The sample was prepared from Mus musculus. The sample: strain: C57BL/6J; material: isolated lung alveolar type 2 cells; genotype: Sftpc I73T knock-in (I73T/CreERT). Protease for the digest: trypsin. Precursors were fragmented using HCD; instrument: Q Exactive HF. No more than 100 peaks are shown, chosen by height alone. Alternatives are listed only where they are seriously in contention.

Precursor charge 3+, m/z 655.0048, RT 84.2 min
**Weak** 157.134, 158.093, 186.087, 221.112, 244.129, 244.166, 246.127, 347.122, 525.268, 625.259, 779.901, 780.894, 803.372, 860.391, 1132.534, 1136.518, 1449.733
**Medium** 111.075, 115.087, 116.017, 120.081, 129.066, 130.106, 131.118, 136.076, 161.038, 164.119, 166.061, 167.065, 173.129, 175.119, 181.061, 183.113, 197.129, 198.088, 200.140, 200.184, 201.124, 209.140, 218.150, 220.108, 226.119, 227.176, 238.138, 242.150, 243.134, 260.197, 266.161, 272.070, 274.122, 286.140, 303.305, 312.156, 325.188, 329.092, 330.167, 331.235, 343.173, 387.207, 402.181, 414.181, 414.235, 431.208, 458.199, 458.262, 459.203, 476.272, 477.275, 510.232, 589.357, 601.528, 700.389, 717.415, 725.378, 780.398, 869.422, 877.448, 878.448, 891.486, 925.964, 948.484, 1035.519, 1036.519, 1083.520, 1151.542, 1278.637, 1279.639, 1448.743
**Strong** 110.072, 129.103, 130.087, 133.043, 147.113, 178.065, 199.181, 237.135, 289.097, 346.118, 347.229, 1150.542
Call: ILC[Carbamidomethyl]QGLKDSAC[Carbamidomethyl]QLESLK - secure
Mods: carbamidomethylation on C3 and carbamidomethylation on C11 | Molecular formula: C82H143N23O28S2 | Share of listed intensity explained: 55% | Bonds covered: 14 of 16 | Protein: Ribonuclease inhibitor (Rnh1, Q91VI7) | Protein positions: 184-200
Matched peaks:
129.103  y1-H2O
130.087  y1-NH3
130.106  y1-H2O 13C
133.043  Imm-C(cam)
147.113  y1
199.181  a2
200.184  a2 13C
227.176  b2
260.197  y2
312.156  LES-H2O internal
330.167  LES internal
346.118  C[Carbamidomethyl]QG internal
347.122  C[Carbamidomethyl]QG internal 13C
347.229  y3
387.207  b3
402.181  LC[Carbamidomethyl]Q internal
414.235  GLKD internal
458.262  y4-H2O
459.203  LC[Carbamidomethyl]QG internal
476.272  y4
477.275  y4 13C
589.357  y5
700.389  y6-NH3
717.415  y6
779.901  y14-H2O++
780.398  y14-NH3++
780.894  y14-NH3++ 13C
877.448  y7
878.448  y7 13C
948.484  y8
1035.519  y9
1036.519  y9 13C
1132.534  y10-H2O
1150.542  y10
1151.542  y10 13C
1278.637  y11
1279.639  y11 13C
1448.743  y13